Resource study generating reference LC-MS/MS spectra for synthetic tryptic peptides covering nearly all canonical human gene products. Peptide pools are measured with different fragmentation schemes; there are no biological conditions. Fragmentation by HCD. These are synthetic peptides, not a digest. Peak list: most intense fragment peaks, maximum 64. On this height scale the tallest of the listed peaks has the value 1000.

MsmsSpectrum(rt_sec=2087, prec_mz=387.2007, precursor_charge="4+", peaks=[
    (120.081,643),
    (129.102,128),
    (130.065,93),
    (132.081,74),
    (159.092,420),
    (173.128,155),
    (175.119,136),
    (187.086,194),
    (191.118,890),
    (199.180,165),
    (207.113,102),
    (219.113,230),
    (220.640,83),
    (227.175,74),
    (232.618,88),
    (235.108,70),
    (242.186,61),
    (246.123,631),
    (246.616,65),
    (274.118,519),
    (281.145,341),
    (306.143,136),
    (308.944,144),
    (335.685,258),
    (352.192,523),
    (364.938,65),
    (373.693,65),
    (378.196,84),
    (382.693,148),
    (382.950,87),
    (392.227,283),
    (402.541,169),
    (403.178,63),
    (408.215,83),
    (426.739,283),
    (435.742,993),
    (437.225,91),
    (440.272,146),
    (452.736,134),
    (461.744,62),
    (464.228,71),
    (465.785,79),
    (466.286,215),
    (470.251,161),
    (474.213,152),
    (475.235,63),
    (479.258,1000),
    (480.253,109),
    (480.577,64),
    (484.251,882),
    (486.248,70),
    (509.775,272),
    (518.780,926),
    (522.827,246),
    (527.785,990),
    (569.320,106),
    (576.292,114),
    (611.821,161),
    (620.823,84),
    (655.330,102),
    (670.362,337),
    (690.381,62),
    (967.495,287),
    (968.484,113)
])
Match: AFSWPSSLTEHKR [0.99]
Monoisotopic mass: 1544.7736 Da; Precursor mass error: +0.1 ppm; Explained intensity: 66%; Backbone bonds with an ion: 10 of 12; Order not fixed by the main ion series: A1-F2, H11-K12
Peak labels: {"y(1)": 175.119, "y(3)": 440.272, "y(3)^2": 220.640, "y(4)": 569.320, "y(5)": 670.362, "y(5)^2": 335.685, "y(6)^2": 392.227, "y(7)^2": 435.742, "y(8)^2": 479.258, "y(9)^2": 527.785, "y(9)^3": 352.192, "y(10)^2": 620.823, "b(2)": 219.113, "b(3)": 306.143, "y(7)-18^2": 426.739, "y(8)-18^2": 470.251, "y(9)-18^2": 518.780, "y(10)-18^2": 611.821, "y(11)-18^2": 655.330, "b(4)-18": 474.213, "a(2)": 191.118, "internal-FS-28": 207.113, "internal-FS": 235.108, "internal-SW-28": 246.123, "internal-SW": 274.118, "immonium F": 120.081, "immonium W": 159.092}